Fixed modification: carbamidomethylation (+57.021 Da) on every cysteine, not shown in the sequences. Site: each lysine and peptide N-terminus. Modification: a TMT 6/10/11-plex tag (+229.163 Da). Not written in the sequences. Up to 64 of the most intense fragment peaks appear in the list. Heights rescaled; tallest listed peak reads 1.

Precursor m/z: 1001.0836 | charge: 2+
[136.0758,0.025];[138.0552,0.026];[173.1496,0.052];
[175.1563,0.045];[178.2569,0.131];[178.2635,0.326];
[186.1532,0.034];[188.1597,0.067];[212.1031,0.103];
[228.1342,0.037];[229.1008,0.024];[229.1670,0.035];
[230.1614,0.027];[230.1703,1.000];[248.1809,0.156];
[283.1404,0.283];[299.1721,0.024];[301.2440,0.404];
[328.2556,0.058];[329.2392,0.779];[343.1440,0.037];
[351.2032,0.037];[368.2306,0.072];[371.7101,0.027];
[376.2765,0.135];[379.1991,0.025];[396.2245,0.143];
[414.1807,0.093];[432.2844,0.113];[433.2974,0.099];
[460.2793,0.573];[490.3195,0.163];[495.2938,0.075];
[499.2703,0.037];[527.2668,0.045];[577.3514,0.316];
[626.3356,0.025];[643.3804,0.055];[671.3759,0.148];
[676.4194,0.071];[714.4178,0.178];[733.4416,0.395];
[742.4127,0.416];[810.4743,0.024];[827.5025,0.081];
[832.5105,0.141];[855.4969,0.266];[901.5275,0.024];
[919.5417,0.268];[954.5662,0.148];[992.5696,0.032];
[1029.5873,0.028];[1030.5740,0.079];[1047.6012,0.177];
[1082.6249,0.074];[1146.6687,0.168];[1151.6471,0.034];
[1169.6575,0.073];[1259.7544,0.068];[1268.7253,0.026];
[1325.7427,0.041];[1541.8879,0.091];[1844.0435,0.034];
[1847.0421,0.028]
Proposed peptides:
#1 VMPNAIVQSVGVSGGK	99%
Elemental formula: C82[13C]8H155N21[15N]2O25S | Error: +1.6 ppm | Explained intensity: 85% | Cleavages seen: 14 of 15 | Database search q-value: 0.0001 | Neutral mass: 2000.153 Da | Residues the ladder does not order: P3-N4
Fragment ions:
[136.0758,0.025] [?];[138.0552,0.026] [?];[173.1496,0.052] [?];
[175.1563,0.045] [?];[178.2569,0.131] [?];[178.2635,0.326] [?];
[186.1532,0.034] [?];[188.1597,0.067] [?];[212.1031,0.103] [internal PN];
[228.1342,0.037] [internal VQ];[229.1008,0.024] [internal MP];[229.1670,0.035] [?];
[230.1614,0.027] [?];[230.1703,1.000] [tag ion];[248.1809,0.156] [?];
[283.1404,0.283] [internal PNA];[299.1721,0.024] [internal NAI];[301.2440,0.404] [a1];
[328.2556,0.058] [?];[329.2392,0.779] [b1];[343.1440,0.037] [internal MPN];
[351.2032,0.037] [?];[368.2306,0.072] [?];[371.7101,0.027] [?];
[376.2765,0.135] [y1];[379.1991,0.025] [?];[396.2245,0.143] [internal PNAI];
[414.1807,0.093] [internal MPNA];[432.2844,0.113] [a2];[433.2974,0.099] [y2];
[460.2793,0.573] [b2];[490.3195,0.163] [y3];[495.2938,0.075] [internal PNAIV];
[499.2703,0.037] [?];[527.2668,0.045] [?];[577.3514,0.316] [y4];
[626.3356,0.025] [?];[643.3804,0.055] [a4];[671.3759,0.148] [b4];
[676.4194,0.071] [y5];[714.4178,0.178] [a5];[733.4416,0.395] [y6];
[742.4127,0.416] [b5];[810.4743,0.024] [?];[827.5025,0.081] [a6];
[832.5105,0.141] [y7];[855.4969,0.266] [b6];[901.5275,0.024] [y8-H2O];
[919.5417,0.268] [y8];[954.5662,0.148] [b7];[992.5696,0.032] [p-NH3++];
[1029.5873,0.028] [y9-H2O];[1030.5740,0.079] [y9-NH3];[1047.6012,0.177] [y9];
[1082.6249,0.074] [b8];[1146.6687,0.168] [y10];[1151.6471,0.034] [b9-H2O];
[1169.6575,0.073] [b9];[1259.7544,0.068] [y11];[1268.7253,0.026] [b10];
[1325.7427,0.041] [b11];[1541.8879,0.091] [y14];[1844.0435,0.034] [?];
[1847.0421,0.028] [?]

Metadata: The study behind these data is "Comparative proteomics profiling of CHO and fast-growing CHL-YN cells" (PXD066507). Taxonomy: Cricetulus griseus. The sample: tmt channels: CHO-K1-IgG cells, CHL-YN-IgG cells, lung tissue (triplicates); fraction: 24. enzyme=trypsin. The spectra come from Orbitrap Fusion Lumos, and fragmentation was by HCD.